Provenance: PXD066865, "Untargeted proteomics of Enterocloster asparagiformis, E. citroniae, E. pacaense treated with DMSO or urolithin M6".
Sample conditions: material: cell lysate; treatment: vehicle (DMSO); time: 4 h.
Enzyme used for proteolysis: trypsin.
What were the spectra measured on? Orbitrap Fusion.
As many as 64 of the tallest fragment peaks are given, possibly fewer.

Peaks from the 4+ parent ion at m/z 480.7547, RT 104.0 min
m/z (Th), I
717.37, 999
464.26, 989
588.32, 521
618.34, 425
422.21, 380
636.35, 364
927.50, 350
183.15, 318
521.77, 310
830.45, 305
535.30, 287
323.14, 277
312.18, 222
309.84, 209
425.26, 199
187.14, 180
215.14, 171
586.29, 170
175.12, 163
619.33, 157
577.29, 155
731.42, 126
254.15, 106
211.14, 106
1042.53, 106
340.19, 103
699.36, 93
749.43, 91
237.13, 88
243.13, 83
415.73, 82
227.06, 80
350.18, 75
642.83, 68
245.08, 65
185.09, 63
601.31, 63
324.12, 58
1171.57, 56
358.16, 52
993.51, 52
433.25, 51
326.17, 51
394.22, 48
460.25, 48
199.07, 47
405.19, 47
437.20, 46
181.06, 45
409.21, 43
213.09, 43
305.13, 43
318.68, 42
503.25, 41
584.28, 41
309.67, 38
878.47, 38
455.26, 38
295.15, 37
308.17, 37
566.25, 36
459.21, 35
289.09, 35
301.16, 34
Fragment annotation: y1 = 175.12 | y2 = 312.18 | y3 = 425.26 | y4 = 588.32 | y5 = 717.37 | y6 = 830.45 | y6^2+ = 415.73 | y7 = 927.50 | y7^2+ = 464.26 | y7^3+ = 309.84 | y8 = 1042.53 | y8^2+ = 521.77 | y9 = 1171.57 | y9^2+ = 586.29 | y10^2+ = 642.83 | b3 = 323.14 | b4 = 422.21 | b5 = 535.30 | b6 = 636.35 | b6^2+ = 318.68 | b7 = 749.43 | b8 = 878.47 | b9 = 993.51 | y5-18 = 699.36 | y5-18^2+ = 350.18 | y9-18^2+ = 577.29 | b3-18 = 305.13 | b4-17 = 405.19 | b6-18 = 618.34 | b6-18^2+ = 309.67 | b7-18 = 731.42 | a3 = 295.15 | a4 = 394.22 | int. PI-28 = 183.15 | int. DP-28 = 185.09 | int. IT-28 = 187.14 | int. PI = 211.14 | int. DP = 213.09 | int. IT = 215.14 | int. ED-18 = 227.06 | int. LE = 243.13 | int. ED = 245.08 | int. DPI = 326.17 | int. PIE = 340.19 | int. LED = 358.16 | int. TLED = 459.21 | int. PIEY = 503.25
Best match: NAHVITLEDPIEYLHR, very strong, 99%
Theoretical neutral mass: 1918.9901 Da
Matched intensity: 90%
Backbone bonds with an ion: 13 of 15
Neutral mass: 1918.990 Da
Residues whose order the peaks leave open: N1-H3